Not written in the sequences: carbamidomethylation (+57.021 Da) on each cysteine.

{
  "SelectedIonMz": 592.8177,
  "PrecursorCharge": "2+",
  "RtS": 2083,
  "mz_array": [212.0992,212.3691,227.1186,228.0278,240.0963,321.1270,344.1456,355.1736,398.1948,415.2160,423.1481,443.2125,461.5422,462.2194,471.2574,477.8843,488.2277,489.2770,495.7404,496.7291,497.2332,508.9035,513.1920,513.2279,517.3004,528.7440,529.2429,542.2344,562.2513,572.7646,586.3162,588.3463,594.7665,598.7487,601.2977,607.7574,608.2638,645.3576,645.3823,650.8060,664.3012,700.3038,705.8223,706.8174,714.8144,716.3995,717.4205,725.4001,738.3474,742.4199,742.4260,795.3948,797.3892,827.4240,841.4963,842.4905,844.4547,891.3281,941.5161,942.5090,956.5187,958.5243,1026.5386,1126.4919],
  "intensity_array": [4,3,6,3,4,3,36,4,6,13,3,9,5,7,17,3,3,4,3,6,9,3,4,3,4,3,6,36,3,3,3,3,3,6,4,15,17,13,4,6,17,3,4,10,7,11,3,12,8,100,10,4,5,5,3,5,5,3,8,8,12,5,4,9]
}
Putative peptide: VEDVPGVTVNR
Assignment confidence: near certain, 99%
Modifications: none
Explained intensity: 35%
Backbone bonds with an ion: 5 of 10
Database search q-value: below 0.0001
Observed mass: 1183.621 Da
Ion assignments: y4 489.2770, y5 588.3463, y7 742.4199, y8 841.4963, y9 956.5187, b3 344.1456, b4 443.2125, y7-NH3 725.4001, a4 415.2160
Further peaks fit a co-eluting peptide: SDRELHGQCMITPQAQQEIK (4+, m/z 593.04): y4 517.3004, b5 601.2977, y5 645.3576, b6 738.3474, y7 844.4547

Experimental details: The biological source of the sample is Flavobacterium johnsoniae. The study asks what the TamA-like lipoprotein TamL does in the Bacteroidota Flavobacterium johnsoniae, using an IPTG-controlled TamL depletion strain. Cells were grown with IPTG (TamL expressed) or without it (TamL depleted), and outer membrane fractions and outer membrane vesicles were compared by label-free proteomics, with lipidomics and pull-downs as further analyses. Digestion was done with trypsin. Instrument used: timsTOF Pro.